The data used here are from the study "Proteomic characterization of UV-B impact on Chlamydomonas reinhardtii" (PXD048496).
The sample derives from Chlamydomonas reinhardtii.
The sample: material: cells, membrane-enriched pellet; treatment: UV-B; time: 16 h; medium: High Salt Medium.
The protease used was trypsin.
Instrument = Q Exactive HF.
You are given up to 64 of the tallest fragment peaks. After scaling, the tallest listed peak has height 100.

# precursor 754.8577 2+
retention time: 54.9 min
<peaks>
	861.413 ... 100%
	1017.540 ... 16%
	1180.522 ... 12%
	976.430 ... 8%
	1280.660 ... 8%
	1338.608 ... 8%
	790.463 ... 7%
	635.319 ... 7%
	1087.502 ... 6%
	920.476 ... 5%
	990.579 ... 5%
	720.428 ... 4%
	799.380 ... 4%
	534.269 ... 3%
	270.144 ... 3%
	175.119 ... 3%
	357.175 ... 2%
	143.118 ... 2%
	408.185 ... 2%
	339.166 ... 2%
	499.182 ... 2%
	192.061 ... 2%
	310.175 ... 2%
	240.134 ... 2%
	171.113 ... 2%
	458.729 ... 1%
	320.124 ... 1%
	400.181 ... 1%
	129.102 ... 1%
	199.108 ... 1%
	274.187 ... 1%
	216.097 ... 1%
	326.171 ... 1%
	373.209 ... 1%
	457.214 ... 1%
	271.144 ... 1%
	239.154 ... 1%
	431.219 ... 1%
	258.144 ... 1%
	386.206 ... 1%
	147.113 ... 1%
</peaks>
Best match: AVSAGFDPETMLDR
Probability correct: 99%
Chemical formula: C64H101N17O23S
Precursor error: +2.1 ppm
Matched intensity: 65%
Backbone bonds with an ion: 9 of 13
Protein match: 4-hydroxy-3-methylbut-2-enyl diphosphate reductase (CHLRE_08g372950v5, A8JEV9)
Protein's organism: Chlamydomonas reinhardtii
Ion assignments:
a2: 143.118
b2: 171.113
y1: 175.119
int(SAG): 216.097
b3-H2O: 240.134
b3: 258.144
int(GFD): 320.124
b5: 386.206
y7++: 431.219
y4: 534.269
y5: 635.319
y7: 861.413
y8: 976.430
y10: 1180.522
y12: 1338.608